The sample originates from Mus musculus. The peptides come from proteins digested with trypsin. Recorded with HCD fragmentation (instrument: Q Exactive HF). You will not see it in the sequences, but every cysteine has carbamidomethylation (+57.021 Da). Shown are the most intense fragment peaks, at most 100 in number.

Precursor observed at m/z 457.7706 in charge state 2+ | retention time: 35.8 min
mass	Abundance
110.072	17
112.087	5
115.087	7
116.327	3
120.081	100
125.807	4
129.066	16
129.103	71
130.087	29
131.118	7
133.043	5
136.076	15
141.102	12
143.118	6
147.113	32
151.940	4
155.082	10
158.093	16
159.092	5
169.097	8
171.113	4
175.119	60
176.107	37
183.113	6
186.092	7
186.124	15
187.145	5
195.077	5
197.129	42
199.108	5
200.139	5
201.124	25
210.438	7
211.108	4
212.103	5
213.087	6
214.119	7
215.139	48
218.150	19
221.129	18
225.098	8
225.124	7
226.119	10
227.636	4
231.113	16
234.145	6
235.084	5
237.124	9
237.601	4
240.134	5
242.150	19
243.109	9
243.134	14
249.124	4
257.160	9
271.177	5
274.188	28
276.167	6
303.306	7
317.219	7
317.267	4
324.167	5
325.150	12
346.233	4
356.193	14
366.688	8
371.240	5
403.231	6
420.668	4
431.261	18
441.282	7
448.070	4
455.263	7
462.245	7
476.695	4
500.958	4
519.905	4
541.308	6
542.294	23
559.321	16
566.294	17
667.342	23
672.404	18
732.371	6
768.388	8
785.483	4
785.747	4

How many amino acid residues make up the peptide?
The peptide has 8 residues.

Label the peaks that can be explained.
y1 at 147.113, y2 at 218.150, y3 at 317.219, y4 at 431.261, y5 at 559.321, y6 at 672.404, y7 at 785.483, b2 at 243.134, y1-18 at 129.103, y1-17 at 130.087, y2-18 at 200.139, y2-17 at 201.124, y5-17 at 542.294, b2-18 at 225.124, a2 at 215.139, int. LQN at 356.193, int. LQNV at 455.263

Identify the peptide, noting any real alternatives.
1) EILQNVAK - 99%

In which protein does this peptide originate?
Rapamycin-insensitive companion of mTOR (Rictor, Q6QI06), residues 40 to 47.